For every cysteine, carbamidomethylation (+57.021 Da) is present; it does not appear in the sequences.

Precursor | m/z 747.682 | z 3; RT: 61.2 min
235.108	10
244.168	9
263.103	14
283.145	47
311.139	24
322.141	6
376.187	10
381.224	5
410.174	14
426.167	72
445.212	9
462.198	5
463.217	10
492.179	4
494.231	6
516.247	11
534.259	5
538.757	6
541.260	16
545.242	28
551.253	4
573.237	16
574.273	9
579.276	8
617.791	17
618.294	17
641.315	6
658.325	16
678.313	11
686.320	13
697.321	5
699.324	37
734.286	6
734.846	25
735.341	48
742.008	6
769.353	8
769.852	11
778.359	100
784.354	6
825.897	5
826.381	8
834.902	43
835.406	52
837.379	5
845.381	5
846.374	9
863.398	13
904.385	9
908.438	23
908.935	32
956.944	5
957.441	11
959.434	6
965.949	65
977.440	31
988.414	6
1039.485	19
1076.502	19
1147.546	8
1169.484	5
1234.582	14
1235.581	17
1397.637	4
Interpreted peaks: 235.108 internal AY | 244.168 y2+ | 263.103 internal FD | 283.145 a2+ | 311.139 b2+ | 322.141 internal SAY | 376.187 internal DFL | 381.224 y3+ | 410.174 internal FDF | 426.167 b3+ | 463.217 internal DFLS | 492.179 internal GHCH | 538.757 y9++ | 541.260 y4+ | 545.242 a4+ | 573.237 b4+ | 574.273 y10++ | 617.791 y11++ | 618.294 y11++ isotope | 658.325 a5+ | 678.313 y5+ | 686.320 b5+ | 699.324 y12++ | 734.846 y13++ | 735.341 y6+ | 742.008 precursor-NH3+++ | 769.353 y14-H2O++ | 769.852 y14-NH3++ | 778.359 y14++ | 825.897 y15-H2O++ | 826.381 b7-H2O+ | 834.902 y15++ | 835.406 y15++ isotope | 846.374 y7-NH3+ | 863.398 y7+ | 908.438 y16++ | 908.935 y16++ isotope | 956.944 y17-H2O++ | 957.441 y17-NH3++ | 965.949 y17++ | 977.440 y8+ | 1039.485 y18++ | 1076.502 y9+ | 1147.546 y10+ | 1234.582 y11+ | 1235.581 y11+ isotope | 1397.637 y12+
Best hit: YFDFLSAYSAVNQGHCHPK (0.99)
PTMs: only the fixed ones; Molecular formula: C102H141N27O29S; Monoisotopic mass: 2240.0109 Da; Share of listed intensity explained: 90%; Bond coverage: 17 of 18; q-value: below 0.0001; Observed mass: 2240.024 Da; Order not fixed by the main ion series: P18-K19

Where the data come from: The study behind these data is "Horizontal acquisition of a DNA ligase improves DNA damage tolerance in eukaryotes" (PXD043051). Sample from Adineta vaga. Sample conditions: material: whole animal soluble protein extract. enzyme=trypsin. The mass spectrometer used for acquisition was timsTOF Pro.